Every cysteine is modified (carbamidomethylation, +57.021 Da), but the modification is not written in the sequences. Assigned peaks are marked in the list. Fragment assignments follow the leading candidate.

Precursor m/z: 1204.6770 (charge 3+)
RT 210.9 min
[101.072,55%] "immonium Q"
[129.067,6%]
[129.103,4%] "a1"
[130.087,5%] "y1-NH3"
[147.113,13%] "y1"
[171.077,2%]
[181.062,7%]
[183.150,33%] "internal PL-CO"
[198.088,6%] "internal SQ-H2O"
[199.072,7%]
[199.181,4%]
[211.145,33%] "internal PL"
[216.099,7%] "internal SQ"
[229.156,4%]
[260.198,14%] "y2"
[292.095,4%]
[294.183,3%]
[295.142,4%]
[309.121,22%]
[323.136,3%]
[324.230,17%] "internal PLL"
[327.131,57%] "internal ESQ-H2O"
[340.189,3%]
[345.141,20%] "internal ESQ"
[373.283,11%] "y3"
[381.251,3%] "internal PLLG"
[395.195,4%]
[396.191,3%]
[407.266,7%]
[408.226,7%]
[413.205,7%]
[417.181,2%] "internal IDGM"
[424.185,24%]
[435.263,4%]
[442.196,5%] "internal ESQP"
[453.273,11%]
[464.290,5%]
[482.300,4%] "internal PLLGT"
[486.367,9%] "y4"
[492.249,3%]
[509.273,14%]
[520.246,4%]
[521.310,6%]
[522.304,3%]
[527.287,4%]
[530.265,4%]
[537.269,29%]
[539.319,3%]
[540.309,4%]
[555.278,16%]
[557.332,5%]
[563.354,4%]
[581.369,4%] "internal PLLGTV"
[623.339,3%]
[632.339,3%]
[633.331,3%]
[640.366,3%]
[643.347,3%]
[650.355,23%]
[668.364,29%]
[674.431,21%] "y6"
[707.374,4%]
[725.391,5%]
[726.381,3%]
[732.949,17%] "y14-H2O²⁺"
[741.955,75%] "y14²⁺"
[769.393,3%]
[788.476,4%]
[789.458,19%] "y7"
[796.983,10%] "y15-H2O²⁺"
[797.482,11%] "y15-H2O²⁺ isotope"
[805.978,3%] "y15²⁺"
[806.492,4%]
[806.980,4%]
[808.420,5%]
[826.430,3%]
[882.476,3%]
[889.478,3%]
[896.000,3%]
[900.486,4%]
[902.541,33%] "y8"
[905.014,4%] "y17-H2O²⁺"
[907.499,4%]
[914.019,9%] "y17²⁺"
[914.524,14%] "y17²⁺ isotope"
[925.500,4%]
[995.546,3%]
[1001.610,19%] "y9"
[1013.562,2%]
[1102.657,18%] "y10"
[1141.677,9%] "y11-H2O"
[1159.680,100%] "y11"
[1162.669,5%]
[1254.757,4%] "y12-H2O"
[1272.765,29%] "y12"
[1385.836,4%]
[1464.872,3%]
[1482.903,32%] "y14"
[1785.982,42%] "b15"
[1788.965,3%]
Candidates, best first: {"[+43.0058]-LKMKFLSLDLQGDPRESQPLLGTVIDGMLLLK": "probable"}
Chemical formula: C162H275N41O47S2
Error: +7.2 ppm
Bonds covered: 14 of 31
From protein: Liver carboxylesterase 1 (CES1, P23141)
Residues: 299-330
Species: Homo sapiens
Neutral mass: 3611.009 Da

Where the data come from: Derived from Homo sapiens. Conditions of this sample: method: Q Exactive, LC-MS/MS. Peptides were fragmented with HCD.